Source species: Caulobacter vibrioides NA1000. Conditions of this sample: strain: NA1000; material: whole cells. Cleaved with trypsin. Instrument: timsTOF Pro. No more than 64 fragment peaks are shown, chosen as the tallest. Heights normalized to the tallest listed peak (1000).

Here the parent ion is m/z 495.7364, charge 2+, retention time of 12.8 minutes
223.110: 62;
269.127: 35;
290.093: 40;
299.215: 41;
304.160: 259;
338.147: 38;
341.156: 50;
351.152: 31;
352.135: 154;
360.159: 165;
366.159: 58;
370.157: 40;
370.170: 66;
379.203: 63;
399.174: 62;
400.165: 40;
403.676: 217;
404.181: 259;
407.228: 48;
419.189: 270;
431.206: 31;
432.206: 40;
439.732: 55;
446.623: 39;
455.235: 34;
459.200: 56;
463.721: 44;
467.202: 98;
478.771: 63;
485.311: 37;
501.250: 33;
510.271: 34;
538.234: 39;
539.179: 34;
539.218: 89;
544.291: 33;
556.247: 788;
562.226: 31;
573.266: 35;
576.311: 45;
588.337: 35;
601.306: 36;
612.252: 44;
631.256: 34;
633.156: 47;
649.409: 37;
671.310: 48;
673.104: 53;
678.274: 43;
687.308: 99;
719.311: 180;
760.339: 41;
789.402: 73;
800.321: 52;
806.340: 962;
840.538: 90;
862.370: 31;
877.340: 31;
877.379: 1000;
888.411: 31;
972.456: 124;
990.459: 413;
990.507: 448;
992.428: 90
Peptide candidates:
* LASYHDER 99%
PTMs: none | Error: +1.6 ppm | Cleavages seen: 6 of 7 | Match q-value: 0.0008 | Protein's organism: Caulobacter vibrioides | Observed mass: 989.458 Da | Residues the ladder does not order: E7-R8
Ion assignments:
  304.160 y2+ +ER
  419.189 y3+ +D
  556.247 y4+ +H
  719.311 y5+ +Y
  360.159 y5++
  806.340 y6+ +S
  403.676 y6++
  877.379 y7+ +A
  687.308 b6+
  538.234 y4-H2O+
  539.218 y4-NH3+
  351.152 y5-H2O++
  990.459 parent+
  459.200 internal ASYH